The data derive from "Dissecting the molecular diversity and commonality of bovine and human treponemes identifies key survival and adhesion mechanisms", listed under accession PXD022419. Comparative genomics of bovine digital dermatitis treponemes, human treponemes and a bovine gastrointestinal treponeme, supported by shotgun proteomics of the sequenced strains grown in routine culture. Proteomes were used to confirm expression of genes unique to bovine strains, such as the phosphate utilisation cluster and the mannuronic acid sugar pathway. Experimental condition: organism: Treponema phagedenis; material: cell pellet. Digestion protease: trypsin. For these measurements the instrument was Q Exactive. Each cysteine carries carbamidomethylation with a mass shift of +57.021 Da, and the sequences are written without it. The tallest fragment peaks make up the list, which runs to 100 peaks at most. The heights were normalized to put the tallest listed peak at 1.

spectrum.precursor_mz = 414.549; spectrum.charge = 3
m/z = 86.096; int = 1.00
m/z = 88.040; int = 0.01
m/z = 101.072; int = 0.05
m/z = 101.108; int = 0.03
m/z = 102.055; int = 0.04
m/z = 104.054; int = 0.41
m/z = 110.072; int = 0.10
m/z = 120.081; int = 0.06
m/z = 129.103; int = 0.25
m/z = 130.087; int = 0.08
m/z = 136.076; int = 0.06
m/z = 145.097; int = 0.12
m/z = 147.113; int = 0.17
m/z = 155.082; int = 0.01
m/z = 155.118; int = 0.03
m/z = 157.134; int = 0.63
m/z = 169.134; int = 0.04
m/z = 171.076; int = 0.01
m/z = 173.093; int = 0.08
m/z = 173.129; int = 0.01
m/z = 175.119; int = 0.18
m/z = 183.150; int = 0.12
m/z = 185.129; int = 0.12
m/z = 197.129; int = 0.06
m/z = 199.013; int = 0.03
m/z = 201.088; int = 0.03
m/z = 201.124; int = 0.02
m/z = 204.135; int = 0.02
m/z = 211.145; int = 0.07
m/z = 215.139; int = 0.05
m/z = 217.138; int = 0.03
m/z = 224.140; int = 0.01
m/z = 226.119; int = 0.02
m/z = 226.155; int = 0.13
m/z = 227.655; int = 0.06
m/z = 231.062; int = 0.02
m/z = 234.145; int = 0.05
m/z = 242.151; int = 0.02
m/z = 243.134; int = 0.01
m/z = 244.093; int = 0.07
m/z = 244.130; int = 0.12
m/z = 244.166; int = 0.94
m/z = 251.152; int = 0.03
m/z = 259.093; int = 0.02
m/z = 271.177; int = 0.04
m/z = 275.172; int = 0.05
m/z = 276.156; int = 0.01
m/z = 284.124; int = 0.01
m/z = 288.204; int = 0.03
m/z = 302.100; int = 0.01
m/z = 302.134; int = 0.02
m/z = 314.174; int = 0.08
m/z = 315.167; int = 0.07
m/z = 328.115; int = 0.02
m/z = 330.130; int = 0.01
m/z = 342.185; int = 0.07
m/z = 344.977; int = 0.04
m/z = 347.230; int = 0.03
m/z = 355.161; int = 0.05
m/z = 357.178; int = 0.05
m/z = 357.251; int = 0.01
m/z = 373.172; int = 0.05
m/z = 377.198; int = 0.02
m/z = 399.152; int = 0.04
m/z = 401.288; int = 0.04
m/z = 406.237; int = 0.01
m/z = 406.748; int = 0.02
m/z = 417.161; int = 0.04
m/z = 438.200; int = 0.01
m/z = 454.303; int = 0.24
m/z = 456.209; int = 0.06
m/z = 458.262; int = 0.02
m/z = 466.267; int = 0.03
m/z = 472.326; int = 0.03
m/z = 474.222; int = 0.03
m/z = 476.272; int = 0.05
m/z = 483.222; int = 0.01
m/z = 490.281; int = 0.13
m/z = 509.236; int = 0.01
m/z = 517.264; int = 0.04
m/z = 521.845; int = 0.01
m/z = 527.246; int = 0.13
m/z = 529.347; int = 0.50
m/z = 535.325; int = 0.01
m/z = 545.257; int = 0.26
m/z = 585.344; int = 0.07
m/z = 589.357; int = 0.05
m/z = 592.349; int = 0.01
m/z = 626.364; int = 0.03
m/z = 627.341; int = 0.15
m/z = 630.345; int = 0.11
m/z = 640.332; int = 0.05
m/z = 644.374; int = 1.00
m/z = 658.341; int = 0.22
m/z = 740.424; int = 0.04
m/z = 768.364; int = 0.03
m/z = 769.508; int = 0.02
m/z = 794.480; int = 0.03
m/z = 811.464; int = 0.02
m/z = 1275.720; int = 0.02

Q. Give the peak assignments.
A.
* 175.119 = y1+ +R
* 377.198 = y3+ +MA
* 490.281 = y4+ +I
* 627.341 = y5+ +H
* 314.174 = y5++
* 740.424 = y6+ +L
* 811.464 = y7+ +A
* 406.237 = y7++
* 173.093 = b2+ +TA
* 302.134 = b3+ +E
* 155.082 = b2-H2O+
* 284.124 = b3-H2O+
* 145.097 = a2+
* 330.130 = AEE internal
* 86.096 = immonium L/I
* 102.055 = immonium E
* 104.054 = immonium M
* 110.072 = immonium H

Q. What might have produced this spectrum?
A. {"TAEEALHIMAR": "99%"}
Further peaks fit a co-eluting peptide: KDETAIMPIPK (3+, m/z 414.90): y1+ 147.113, b2+ 244.130, y2+ 244.166, y3+ 357.251, b3+ 373.172, y4+ 454.303, b4+ 474.222, b5+ 545.257, y5+ 585.344, b6+ 658.341